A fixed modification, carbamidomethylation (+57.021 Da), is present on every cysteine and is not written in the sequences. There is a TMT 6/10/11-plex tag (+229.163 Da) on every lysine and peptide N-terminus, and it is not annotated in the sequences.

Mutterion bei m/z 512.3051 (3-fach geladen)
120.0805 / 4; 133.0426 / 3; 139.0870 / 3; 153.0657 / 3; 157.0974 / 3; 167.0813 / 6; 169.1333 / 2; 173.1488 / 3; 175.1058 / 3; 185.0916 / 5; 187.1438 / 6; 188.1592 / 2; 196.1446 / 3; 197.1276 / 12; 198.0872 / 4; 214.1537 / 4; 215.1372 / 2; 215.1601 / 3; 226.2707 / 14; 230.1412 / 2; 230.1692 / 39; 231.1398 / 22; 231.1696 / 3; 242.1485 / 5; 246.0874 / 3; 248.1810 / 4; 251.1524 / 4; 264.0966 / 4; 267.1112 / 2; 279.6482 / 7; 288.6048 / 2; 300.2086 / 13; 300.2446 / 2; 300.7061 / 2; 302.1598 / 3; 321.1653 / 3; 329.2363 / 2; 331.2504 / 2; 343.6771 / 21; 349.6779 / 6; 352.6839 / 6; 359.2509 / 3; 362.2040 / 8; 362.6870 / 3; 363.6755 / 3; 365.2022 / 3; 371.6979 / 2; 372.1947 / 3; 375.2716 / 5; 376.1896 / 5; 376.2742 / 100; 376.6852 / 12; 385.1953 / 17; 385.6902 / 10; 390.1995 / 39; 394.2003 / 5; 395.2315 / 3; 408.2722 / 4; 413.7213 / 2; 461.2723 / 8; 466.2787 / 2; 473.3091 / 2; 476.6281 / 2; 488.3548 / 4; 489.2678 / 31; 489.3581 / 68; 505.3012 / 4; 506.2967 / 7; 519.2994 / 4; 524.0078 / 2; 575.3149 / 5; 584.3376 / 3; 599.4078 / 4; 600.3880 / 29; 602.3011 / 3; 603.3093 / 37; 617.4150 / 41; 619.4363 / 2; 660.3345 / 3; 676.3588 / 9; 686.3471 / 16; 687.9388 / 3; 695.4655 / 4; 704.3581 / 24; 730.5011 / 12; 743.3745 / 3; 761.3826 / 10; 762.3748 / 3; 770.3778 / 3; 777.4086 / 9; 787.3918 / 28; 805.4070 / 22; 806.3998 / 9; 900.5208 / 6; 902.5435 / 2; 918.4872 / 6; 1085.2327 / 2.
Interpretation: CVNTTLQIK
ID confidence: very strong
Modified residues: only the fixed ones; Precursor mass error: -1.3 ppm; Cleavages seen: 8 of 8; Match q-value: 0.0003; Order not shown by the fragments: none
Annotation: 376.2742 y1, 489.3581 y2, 617.4150 y3, 730.5011 y4, 390.1995 b1, 489.2678 b2, 603.3093 b3, 704.3581 b4, 805.4070 b5, 918.4872 b6, 359.2509 y1-NH3, 599.4078 y3-H2O, 600.3880 y3-NH3, 686.3471 b4-H2O, 787.3918 b5-H2O, 362.2040 a1, 461.2723 a2, 575.3149 a3, 676.3588 a4, 777.4086 a5, 506.2967 prec-H2O³⁺, 187.1438 internal TL-CO, 197.1276 internal TL-H2O, 214.1537 internal LQ-CO, 215.1372 internal TL, 242.1485 internal LQ, 133.0426 C(cam) immonium, 230.1692 whole tag

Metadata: This one is from Homo sapiens. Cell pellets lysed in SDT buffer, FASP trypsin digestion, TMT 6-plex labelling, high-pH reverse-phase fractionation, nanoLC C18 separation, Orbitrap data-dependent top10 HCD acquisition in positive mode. Sample conditions: strain: SaOS-2; material: osteosarcoma cells; tmt mix: MST4 overexpression and empty vector control, three replicates each. Proteolysis was carried out with trypsin. Which instrument and fragmentation? Orbitrap Fusion and HCD.